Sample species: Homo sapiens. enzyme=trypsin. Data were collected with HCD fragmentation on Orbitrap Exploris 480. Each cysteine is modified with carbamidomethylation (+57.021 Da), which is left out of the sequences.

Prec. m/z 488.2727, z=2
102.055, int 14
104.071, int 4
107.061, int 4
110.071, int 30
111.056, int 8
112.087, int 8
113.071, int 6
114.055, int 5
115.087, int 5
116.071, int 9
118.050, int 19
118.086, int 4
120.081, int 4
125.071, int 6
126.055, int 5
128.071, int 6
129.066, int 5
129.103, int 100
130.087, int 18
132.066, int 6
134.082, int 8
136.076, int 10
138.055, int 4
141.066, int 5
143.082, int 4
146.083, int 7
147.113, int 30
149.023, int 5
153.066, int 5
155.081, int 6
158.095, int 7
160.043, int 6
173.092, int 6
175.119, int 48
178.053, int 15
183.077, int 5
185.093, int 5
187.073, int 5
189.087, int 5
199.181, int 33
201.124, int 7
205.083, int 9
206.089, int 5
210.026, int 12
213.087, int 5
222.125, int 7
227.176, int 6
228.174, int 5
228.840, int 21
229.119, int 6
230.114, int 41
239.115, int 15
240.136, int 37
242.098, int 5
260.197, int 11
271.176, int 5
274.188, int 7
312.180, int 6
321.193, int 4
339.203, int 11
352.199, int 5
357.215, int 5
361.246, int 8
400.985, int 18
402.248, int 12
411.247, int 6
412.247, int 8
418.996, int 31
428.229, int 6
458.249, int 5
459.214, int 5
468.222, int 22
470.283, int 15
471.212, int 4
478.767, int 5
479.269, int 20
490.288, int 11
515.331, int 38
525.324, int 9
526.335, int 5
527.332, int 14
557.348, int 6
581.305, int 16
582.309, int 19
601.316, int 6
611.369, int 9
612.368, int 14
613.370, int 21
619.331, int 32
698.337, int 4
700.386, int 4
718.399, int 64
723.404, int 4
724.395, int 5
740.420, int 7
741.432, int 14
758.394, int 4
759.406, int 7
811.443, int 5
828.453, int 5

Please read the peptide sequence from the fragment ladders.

The 2+ precursor ion, m/z 488.2727, has neutral mass 974.531 Da.

y ions in order from the C-terminus, measured from water plus a proton (19.018):
y1 147.113: +128.095 = K
y2 260.197: +113.084 = L/I
y3 361.246: +101.049 = T
y4 490.288: +129.042 = E
y5 619.331: +129.043 = E
y6 718.399: +99.068 = V
The gap from the last y ion to the whole peptide (MH+) is 257.14, which corresponds to a gap that could be E + K, or R + T

The steps fix {257.14}VEETLK, where a mass stands for residues that they leave open. Leu and Ile weigh the same, so both are written L.

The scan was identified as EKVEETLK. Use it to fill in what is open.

- EK: calculated 257.138, observed 257.14
Whole peptide: calculated 974.528 Da, measured 974.531.

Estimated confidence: very strong
Fragment assignments: 147.113 is y1 | 260.197 is y2 | 361.246 is y3 | 490.288 is y4 | 619.331 is y5 | 718.399 is y6 | 357.215 is b3 | 129.103 is y1-18 | 130.087 is y1-17 | 601.316 is y5-18 | 700.386 is y6-18 | 240.136 is b2-18 | 339.203 is b3-18 | 698.337 is b6-18 | 102.055 is a1 | 479.269 is p-18^2+